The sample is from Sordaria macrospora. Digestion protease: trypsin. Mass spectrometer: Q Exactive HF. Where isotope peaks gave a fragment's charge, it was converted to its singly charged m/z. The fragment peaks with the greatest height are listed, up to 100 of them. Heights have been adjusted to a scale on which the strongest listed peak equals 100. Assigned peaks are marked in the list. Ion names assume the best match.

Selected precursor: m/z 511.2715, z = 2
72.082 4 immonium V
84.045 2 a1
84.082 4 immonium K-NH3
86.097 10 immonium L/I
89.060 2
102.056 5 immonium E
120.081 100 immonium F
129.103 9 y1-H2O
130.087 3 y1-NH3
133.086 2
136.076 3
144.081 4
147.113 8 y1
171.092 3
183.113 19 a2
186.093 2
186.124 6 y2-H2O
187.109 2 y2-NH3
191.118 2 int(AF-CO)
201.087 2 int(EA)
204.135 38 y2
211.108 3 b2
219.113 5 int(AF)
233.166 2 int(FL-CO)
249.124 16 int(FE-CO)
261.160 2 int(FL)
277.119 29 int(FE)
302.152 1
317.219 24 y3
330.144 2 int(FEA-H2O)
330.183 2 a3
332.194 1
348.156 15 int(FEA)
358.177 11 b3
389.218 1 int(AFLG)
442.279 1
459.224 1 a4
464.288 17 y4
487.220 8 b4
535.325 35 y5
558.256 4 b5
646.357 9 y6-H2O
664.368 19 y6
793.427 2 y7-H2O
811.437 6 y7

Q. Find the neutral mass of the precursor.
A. Take the m/z, subtract 1.00728, multiply what remains by 2, and you get 1020.528 Da.

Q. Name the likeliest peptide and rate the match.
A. [Gln->pyro-Glu]-QVFEAFLGK
P(correct): 99%

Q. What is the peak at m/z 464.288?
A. m/z 464.288 corresponds to y4, i.e. the last 4 residues (FLGK), charge 1+.

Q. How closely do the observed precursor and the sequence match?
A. Theoretical m/z 511.2713; mass error +0.4 ppm.

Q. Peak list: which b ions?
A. b2, b3, b4 and b5.

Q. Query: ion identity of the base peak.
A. The ion observed at m/z 120.081 is immonium F. It represents the immonium ion of phenylalanine.